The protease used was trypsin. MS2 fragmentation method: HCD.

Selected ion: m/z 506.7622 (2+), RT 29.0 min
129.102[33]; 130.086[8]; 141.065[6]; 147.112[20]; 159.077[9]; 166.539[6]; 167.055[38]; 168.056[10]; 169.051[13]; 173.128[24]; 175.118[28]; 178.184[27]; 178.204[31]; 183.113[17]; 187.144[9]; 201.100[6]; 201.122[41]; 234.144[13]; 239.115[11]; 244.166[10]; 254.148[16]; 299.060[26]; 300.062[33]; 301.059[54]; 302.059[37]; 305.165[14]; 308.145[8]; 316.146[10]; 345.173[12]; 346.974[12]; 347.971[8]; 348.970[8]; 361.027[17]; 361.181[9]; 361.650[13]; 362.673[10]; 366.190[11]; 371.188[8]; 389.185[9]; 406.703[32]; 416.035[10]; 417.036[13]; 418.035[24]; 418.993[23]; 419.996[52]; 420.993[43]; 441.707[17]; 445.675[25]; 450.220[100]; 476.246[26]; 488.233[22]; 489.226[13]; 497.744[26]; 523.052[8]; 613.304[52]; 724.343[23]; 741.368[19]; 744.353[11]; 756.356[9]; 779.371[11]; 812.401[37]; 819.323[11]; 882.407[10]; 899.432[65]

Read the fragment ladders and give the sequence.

With m/z 506.7622 and charge 2+, the precursor has a neutral mass of 1011.510 Da.

y series, C-terminal end first, starting from the mass of water plus a proton (19.018):
y1 147.112: +128.094 = K
y2 234.144: +87.032 = S
y4 476.246: +242.102 = possibly N + Q
y5 613.304: +137.058 = H
y6 741.368: +128.064 = Q
y7 812.401: +71.033 = A
y8 899.432: +87.031 = S
Last y ion to MH+: 113.09 = L/I

b ladder, starting at 1.007 for a proton, read from the N-terminus:
b2 201.122: +200.115 = possibly L/I + S, or T + V
b? 779.371: +578.249 = a gap, left open
Last b ion to whole peptide (MH+, less water): 215.14 = possibly K + S

So far the sequence reads LSAQH{242.102}SK, with masses in place of the unread parts. Mass does not tell L from I, so L stands for either.

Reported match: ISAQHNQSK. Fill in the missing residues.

242.102 = NQ (calculated 242.102)
Calculated mass 1011.510 Da; observed 1011.510 Da.

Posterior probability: 0.99
Annotated peaks: 129.10: y1-H2O | 130.09: y1-NH3 | 141.07: internal-SA-H2O | 147.11: y1 | 159.08: internal-SA | 173.13: a2 | 183.11: b2-H2O | 201.12: b2 | 234.14: y2 | 244.17: a3 | 254.15: b3-H2O | 345.17: y3-NH3 | 362.67: y6-NH3²⁺ | 371.19: y6²⁺ | 406.70: y7²⁺ | 441.71: y8-NH3²⁺ | 450.22: y8²⁺ | 476.25: y4 | 613.30: y5 | 724.34: y6-NH3 | 741.37: y6 | 779.37: b7 | 812.40: y7 | 882.41: y8-NH3 | 899.43: y8